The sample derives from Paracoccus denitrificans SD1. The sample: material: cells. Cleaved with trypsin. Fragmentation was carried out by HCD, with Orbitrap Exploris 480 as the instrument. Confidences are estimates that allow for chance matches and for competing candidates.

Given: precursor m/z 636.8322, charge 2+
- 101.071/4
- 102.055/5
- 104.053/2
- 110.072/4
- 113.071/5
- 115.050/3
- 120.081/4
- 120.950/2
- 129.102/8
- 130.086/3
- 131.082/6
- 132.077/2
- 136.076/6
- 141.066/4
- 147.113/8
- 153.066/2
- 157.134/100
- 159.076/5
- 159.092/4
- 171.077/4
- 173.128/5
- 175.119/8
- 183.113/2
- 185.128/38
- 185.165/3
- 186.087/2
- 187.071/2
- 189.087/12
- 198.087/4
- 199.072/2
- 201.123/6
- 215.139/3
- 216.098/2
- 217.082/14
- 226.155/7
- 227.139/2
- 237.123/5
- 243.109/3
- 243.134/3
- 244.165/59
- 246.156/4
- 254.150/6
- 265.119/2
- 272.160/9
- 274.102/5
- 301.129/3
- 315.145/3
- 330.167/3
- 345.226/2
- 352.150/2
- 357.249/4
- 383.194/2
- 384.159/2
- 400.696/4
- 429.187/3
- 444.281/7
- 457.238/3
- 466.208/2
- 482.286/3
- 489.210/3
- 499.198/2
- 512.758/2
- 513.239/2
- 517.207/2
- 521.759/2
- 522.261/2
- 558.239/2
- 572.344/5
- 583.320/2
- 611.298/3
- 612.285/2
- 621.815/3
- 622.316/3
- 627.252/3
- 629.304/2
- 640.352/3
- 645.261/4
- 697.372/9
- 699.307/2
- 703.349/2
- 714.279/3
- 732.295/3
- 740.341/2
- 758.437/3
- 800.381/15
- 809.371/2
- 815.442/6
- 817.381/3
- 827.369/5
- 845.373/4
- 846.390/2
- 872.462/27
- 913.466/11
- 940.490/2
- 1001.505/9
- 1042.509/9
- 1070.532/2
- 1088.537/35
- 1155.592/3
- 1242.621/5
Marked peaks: y1 147.113, y2 244.165, y3 357.249, y4 444.281, y5 572.344, y7 815.442, y8 872.462, y9 1001.505, y10 1088.537, b2 185.128, b3 272.160, y1-H2O 129.102, y1-NH3 130.086, y2-H2O 226.155, y2-NH3 227.139, y10-H2O 1070.532, b3-H2O 254.150, b4-H2O 383.194, a2 157.134, int(GG) 115.050, int(EG-CO) 159.076, int(IS-CO) 173.128, int(IS-H2O) 183.113, int(EG) 187.071, int(SE-CO) 189.087, int(QS-H2O) 198.087, int(SE-H2O) 199.072, int(IS) 201.123, int(QS) 216.098, int(SE) 217.082, int(SEG) 274.102, int(GGW) 301.129, int(WQ) 315.145, int(ISE) 330.167, int(GGWQ) 429.187, Q immonium 101.071, E immonium 102.055, W immonium 159.092
Proposed peptide: AISEGGWQSIPK - very high
Mods: none; Theoretical neutral mass: 1271.6510 Da; Precursor mass error: -0.9 ppm; Intensity explained: 66%; Bond coverage: 9 of 11; Organism: Paracoccus denitrificans